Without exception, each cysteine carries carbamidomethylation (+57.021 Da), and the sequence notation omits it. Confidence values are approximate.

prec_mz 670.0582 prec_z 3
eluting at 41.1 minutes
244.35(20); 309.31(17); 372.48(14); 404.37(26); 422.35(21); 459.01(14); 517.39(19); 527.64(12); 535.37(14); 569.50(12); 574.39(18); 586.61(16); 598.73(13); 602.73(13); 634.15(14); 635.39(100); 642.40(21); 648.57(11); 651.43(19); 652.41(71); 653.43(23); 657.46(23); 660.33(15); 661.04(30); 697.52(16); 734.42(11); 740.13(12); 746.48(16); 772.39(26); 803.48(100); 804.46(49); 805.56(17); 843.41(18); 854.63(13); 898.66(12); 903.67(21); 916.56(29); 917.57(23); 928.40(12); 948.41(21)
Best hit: KLRPVIVFLVAHCTAQR
Confidence in the match: 0.90
Other contenders: n/a
Modifications: only the fixed ones; Molecular formula: C91H154N28O21S; Intensity explained: 19%; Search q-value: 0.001; Order not shown by the fragments: K1-I6, V7-V10, C13-R17
Marked peaks:
ion	m/z
y(5)	635.39
y(6)	772.39
y(7)	843.41
y(7)^2+	422.35
y(11)^2+	651.43

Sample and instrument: The sample was taken from Chlamydomonas reinhardtii. Conditions of this sample: run type: fraction series; material: whole cells; fraction: 50. Proteins were proteolysed with trypsin. Peptides were fragmented with CID. MS2 resolution: low (0.5 m/z tolerance).